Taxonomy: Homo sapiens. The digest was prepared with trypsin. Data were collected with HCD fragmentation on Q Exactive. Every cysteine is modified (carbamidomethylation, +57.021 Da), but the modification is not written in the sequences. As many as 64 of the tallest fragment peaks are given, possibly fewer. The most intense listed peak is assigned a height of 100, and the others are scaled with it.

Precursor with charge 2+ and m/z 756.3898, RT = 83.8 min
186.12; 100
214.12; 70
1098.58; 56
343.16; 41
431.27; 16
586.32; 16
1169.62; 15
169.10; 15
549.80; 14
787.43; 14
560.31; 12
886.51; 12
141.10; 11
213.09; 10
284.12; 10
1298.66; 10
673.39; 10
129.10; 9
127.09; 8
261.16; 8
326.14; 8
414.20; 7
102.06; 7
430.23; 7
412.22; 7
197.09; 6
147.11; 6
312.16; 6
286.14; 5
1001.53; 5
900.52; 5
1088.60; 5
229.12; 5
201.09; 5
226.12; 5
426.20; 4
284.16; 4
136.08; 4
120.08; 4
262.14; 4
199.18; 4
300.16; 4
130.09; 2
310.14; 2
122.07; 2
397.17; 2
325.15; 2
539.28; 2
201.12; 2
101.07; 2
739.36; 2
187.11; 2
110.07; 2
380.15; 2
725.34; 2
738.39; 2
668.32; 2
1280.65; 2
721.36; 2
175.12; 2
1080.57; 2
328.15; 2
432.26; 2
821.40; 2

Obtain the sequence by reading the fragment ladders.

The uncharged mass of the precursor at m/z 756.3898 (2+) is 1510.765 Da.

y ions in order from the C-terminus, measured from water plus a proton (19.018):
y1 147.11: +128.09 = K
y? 261.16: +114.05 = a mass that would fit N, or G + G
y? 560.31: +299.15 = a gap, perhaps L/I + W
y? 673.39: +113.08 = L/I
y? 787.43: +114.04 = N
y? 886.51: +99.08 = V
y? 1001.53: +115.02 = D
y? 1098.58: +97.05 = P
y? 1169.62: +71.04 = A
y? 1298.66: +129.04 = E
From the end of the y ladder to the whole peptide (MH+): 213.11 = a gap, perhaps G + R, or N + V

With a proton (1.007) as the starting point, the b ladder from the N-terminus reads:
b2 214.12: +213.11 = a gap, perhaps G + R, or N + V
b3 343.16: +129.04 = E
b4 414.20: +71.04 = A

These steps get as far as [gap 213.11]EAPDVNL[gap 299.15][gap 114.05]K, leaving the gaps open. Each L may be isoleucine.

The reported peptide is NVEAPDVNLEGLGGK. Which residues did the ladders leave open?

213.11: NV, 213.111 by calculation
299.15: EGL, 299.148 by calculation
114.05: GG, 114.043 by calculation
Total: 1510.763 Da calculated, 1510.765 Da from the precursor.

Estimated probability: 0.99
Labelled peaks:
immonium E	102.06
y1-H2O	129.10
y1-NH3	130.09
int. AP-CO	141.10
y1	147.11
int. AP	169.10
a2	186.12
y2-NH3	187.11
b2-NH3	197.09
int. EA	201.09
int. VE-CO	201.12
int. PD	213.09
b2	214.12
int. VE	229.12
y3	261.16
int. APD	284.12
int. VEA	300.16
int. PDV	312.16
b3-H2O	325.15
b3-NH3	326.14
b3	343.16
b4-NH3	397.17
b4	414.20
int. PDVN	426.20
int. PDVNL	539.28
y11 2+	549.80
y6	560.31
y7	673.39
y8	787.43
y9	886.51
y10	1001.53
y11-H2O	1080.57
y11	1098.58
y12	1169.62
y13-H2O	1280.65
y13	1298.66